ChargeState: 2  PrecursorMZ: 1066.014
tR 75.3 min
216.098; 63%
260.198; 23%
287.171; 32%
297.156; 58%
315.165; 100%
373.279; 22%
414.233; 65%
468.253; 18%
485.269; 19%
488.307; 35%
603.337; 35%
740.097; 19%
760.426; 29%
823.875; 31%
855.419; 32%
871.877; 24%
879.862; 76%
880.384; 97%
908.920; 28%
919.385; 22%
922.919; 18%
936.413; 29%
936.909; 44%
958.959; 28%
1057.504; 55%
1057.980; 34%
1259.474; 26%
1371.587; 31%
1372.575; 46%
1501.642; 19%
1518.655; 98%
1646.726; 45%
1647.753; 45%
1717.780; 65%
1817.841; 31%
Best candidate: NTVVAKFEEEEHDDDIIK [99%]
Modified residues: none; Molecular formula: C92H143N23O35; Matched intensity: 72%; Bonds covered: 11 of 17; Source protein: Polyribonucleotide nucleotidyltransferase (pnp, A0ABM5LWP3); Residues: 275-292; Order not fixed by the main ion series: N1-T2, H12-D13, I17-K18
Fragment assignments:
216.098: b2
260.198: y2
287.171: a3
297.156: b3-H2O
315.165: b3
373.279: y3
414.233: b4
485.269: b5
488.307: y4
603.337: y5
760.426: b7
823.875: y13 2+
855.419: y7
879.862: b15 2+
908.920: y15 2+
936.413: b16 2+
936.909: b16 2+ M+1
1057.504: precursor-NH3 2+
1371.587: y11
1501.642: y12-NH3
1518.655: y12
1646.726: y13
1717.780: y14

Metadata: The biological material was derived from Bacillus atrophaeus ATCC 9372. Sample details: strain: ATCC 9372; material: spores; extract: SDS-PAGE single band, trypsin digest. The protease here was trypsin. The mass spectrometer used for acquisition was Q Exactive HF.